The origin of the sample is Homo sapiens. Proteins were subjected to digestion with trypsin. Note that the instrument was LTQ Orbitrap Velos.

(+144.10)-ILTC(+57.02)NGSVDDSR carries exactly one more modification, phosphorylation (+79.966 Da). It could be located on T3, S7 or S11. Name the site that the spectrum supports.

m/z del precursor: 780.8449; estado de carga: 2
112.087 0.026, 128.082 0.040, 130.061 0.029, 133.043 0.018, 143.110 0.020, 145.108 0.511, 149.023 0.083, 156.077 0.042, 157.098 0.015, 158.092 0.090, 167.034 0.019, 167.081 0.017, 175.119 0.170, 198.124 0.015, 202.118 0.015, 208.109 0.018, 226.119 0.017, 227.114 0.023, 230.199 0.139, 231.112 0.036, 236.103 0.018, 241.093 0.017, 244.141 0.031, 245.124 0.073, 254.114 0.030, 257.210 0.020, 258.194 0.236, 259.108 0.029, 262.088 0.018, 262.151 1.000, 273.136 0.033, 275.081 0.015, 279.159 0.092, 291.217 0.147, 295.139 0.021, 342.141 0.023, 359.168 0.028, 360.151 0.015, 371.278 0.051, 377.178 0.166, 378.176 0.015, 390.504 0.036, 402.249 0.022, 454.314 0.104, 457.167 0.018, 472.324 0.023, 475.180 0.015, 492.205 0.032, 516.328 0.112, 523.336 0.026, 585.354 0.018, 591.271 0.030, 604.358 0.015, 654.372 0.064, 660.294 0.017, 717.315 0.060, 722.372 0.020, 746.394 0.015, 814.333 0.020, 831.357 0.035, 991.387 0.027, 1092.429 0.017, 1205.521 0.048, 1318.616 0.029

S7, not T3, is consistent with b3 at 472.324 and b5 at 746.394. Ion(s) y2 at 262.151, y3 at 377.178 and y4 at 492.205: match for S7, no match for S11. The residue carrying it is S7: (+144.10)-ILTC(+57.02)NGS(+79.97)VDDSR.

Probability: 0.99
Fragment assignments: y1 (175.119) | y2 (262.151) | y3 (377.178) | y4 (492.205) | y5 (591.271) | b1 (258.194) | b2 (371.278) | b3 (472.324) | b5 (746.394) | y1-NH3 (158.092) | y2-H2O (244.141) | y2-NH3 (245.124) | y3-H2O (359.168) | y3-NH3 (360.151) | y4-NH3 (475.180) | y6-H3PO4 (660.294) | y7-H3PO4 (717.315) | y8-H3PO4 (831.357) | y9-H3PO4 (991.387) | y10-H3PO4 (1092.429) | y11-H3PO4 (1205.521) | b3-H2O (454.314) | a1 (230.199) | int(TC(+57.02)) (262.088) | int(C(+57.02)N) (275.081) | imm(R-NH3) (112.087) | imm(C(cam)) (133.043) | whole tag (145.108) | y3 isotope (378.176)